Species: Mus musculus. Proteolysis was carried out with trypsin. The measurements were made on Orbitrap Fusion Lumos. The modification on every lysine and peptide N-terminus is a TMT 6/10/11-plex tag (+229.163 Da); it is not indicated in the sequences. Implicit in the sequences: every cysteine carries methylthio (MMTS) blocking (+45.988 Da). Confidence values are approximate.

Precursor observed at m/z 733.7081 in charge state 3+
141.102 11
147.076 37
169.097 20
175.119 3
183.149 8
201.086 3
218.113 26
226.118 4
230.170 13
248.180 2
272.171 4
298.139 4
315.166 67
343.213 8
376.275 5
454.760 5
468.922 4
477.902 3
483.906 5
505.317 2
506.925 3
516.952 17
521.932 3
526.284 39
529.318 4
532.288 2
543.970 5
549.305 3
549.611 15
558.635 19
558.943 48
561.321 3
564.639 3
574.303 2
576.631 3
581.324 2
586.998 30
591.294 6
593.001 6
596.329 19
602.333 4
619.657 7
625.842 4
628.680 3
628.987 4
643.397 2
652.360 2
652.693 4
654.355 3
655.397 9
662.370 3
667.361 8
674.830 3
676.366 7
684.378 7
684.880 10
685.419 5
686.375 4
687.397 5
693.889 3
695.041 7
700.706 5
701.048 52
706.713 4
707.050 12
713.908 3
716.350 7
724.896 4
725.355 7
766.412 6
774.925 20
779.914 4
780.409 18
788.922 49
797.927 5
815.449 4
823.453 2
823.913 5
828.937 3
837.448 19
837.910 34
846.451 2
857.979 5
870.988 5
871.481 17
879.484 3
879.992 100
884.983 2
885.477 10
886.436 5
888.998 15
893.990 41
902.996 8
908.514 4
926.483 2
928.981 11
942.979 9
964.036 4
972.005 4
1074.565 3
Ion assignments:
147.076	y1
201.086	y2-NH3
218.113	y2
230.170	tag ion
298.139	y3-NH3
315.166	y3
343.213	b4²⁺
454.760	b7-H3PO4²⁺
529.318	b3
561.321	b9-H3PO4²⁺
625.842	b10-H3PO4²⁺
674.830	b10²⁺
676.366	b11-H3PO4²⁺
685.419	b4
701.048	precursor-H3PO4³⁺
716.350	b11-H2O²⁺
724.896	b12-H3PO4²⁺
725.355	b11²⁺
788.922	b13-H3PO4²⁺
837.448	b14-H3PO4²⁺
837.910	b13²⁺
886.436	b14²⁺
893.990	b15-H3PO4²⁺
908.514	b7-H3PO4
942.979	b15²⁺
Match: GLERPGS[+79.9663]GRETPQPIPAQ [confident, 99%]
Mods: phosphorylation on S7 | Formula: C88[13C]4H153N27[15N]O32P | Matched intensity: 39% | Protein: Ankyrin repeat domain-containing protein 2 (Ankrd2, Q9WV06) | Position in protein: 311-328 | Species: Mus musculus | Precursor neutral mass: 2198.102 Da | Order taken from the database: G1-E3, P5-E10, P12-Q13